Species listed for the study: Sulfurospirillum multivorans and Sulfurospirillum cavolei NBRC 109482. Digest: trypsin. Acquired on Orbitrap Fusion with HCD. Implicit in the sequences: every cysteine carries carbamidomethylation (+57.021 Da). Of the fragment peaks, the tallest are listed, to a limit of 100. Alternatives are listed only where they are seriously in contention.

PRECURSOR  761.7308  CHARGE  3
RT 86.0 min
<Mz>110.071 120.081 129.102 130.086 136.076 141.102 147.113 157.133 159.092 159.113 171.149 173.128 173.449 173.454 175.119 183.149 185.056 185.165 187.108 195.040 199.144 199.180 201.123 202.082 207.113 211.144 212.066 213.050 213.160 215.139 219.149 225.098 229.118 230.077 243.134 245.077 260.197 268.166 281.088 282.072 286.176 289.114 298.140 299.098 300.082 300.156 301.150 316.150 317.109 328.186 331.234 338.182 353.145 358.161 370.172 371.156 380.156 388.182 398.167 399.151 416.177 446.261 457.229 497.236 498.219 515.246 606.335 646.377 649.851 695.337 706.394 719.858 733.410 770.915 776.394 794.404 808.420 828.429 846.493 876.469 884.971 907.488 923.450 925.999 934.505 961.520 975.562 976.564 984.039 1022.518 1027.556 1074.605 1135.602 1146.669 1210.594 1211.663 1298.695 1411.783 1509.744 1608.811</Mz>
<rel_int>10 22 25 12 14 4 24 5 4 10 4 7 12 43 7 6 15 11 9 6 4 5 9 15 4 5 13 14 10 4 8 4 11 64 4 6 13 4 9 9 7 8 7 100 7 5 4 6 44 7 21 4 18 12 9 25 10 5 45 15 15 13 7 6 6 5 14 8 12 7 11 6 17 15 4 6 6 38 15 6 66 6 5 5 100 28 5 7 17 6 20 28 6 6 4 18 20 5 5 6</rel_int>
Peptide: DNSVVLDELSHLDLSSIDAIK
Certainty: very strong
Modifications: none | Chemical formula: C98H163N25O37 | Calculated monoisotopic mass: 2282.1642 Da | Precursor error: +2.8 ppm | Cleavages seen: 18 of 20 | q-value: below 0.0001 | Organism: Sulfurospirillum multivorans | Precursor neutral mass: 2282.171 Da | Residues the ladder does not order: D1-N2, S16-I17
Assigned peaks: y1 = 147.11; y2 = 260.20; y3 = 331.23; y4 = 446.26; y6 = 646.38; y7 = 733.41; y8 = 846.49; y9 = 961.52; y10 = 1074.61; y11 = 1211.66; y11²⁺ = 606.34; y12 = 1298.70; y12²⁺ = 649.85; y13 = 1411.78; y13²⁺ = 706.39; y14²⁺ = 770.92; y15²⁺ = 828.43; y16²⁺ = 884.97; y17²⁺ = 934.51; y18²⁺ = 984.04; y19²⁺ = 1027.56; b2 = 230.08; b3 = 317.11; b4 = 416.18; b5 = 515.25; y1-H2O = 129.10; y1-NH3 = 130.09; y17-NH3²⁺ = 926.00; b2-H2O = 212.07; b2-NH3 = 213.05; b3-H2O = 299.10; b3-NH3 = 300.08; b4-H2O = 398.17; b4-NH3 = 399.15; b5-H2O = 497.24; b5-NH3 = 498.22; a2 = 202.08; a3 = 289.11; a4 = 388.18; int. SV-CO = 159.11; int. VV-CO = 171.15; int. LS-CO = 173.13; int. VL-CO = 185.17; int. SV = 187.11; int. VV = 199.14; int. LS = 201.12; int. VL = 213.16; int. EL-CO = 215.14; int. SH = 225.10; int. LD = 229.12; int. EL = 243.13; int. DE = 245.08; int. SVV-H2O = 268.17; int. SVV = 286.18; int. DLS-H2O = 298.14; int. IDA = 300.16; int. NSV = 301.15; int. DLS = 316.15; int. VLD = 328.19; int. LSH = 338.18; int. LDE = 358.16; int. VLDE = 457.23; Imm-H = 110.07